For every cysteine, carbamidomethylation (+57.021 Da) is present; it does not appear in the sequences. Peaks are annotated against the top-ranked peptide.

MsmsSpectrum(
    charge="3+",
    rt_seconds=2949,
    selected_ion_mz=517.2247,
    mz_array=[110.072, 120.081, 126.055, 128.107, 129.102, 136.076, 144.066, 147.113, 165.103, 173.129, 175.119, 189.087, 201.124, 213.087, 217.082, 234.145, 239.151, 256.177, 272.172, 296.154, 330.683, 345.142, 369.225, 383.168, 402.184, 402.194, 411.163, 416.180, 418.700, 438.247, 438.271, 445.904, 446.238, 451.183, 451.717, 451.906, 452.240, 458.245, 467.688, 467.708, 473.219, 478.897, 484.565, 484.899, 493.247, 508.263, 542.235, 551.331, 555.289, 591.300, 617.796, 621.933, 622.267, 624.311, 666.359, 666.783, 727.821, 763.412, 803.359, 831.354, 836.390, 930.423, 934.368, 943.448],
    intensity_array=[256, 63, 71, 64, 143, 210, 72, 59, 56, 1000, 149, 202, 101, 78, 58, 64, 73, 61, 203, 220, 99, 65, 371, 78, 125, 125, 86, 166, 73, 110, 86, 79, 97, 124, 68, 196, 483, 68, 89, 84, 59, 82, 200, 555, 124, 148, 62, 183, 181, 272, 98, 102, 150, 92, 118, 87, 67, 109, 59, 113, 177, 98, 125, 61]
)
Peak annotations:
  175.119 y1
  272.172 y2
  369.225 y3
  256.177 b2
  508.263 b4
  345.142 b5^2+
  451.183 b7^2+
  438.247 y4-H3PO4
  551.331 y5-H3PO4
  666.359 y6-H3PO4
  763.412 y7-H3PO4
  239.151 b2-NH3
  120.081 b2-NH3^2+
  591.300 b5-H3PO4
  296.154 b5-H3PO4^2+
  402.194 b7-H3PO4^2+
  542.235 b9-H3PO4^2+
  484.565 prec-H3PO4^3+
  110.072 immonium H
Matches:
- VRHDT(ph)PDLS(ph)PPR (confidence 0.99)
PTMs: phosphorylation on T5 and phosphorylation on S9
Formula: C59H98N20O25P2
Monoisotopic mass: 1548.6487 Da
Error: +2.3 ppm
Bonds covered: 7 of 11
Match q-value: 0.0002
Species: Mus musculus
Measured neutral mass: 1548.652 Da

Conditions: Organism of origin: Mus musculus. Sample conditions: material: cerebellar neural progenitor cells (primary culture); extract: phosphopeptides. Proteolysis: trypsin. The instrument was LTQ Orbitrap Elite.